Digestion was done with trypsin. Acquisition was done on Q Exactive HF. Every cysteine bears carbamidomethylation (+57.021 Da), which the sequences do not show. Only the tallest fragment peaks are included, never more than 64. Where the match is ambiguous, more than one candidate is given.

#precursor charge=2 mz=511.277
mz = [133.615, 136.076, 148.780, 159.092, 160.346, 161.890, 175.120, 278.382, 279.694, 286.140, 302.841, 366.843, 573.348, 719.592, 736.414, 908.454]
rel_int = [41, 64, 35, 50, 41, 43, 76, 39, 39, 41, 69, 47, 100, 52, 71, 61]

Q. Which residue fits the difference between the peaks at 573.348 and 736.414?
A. The observed gap, 163.066, agrees with the residue mass of tyrosine (Y), 163.063.

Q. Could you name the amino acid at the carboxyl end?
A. R = arginine.

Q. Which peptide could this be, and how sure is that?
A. LGDYWLVR
ID confidence: 99%
Competing matches: none close

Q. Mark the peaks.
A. 175.120 is y1, 573.348 is y4, 736.414 is y5, 908.454 is y7, 286.140 is b3, 136.076 is imm(Y), 159.092 is imm(W)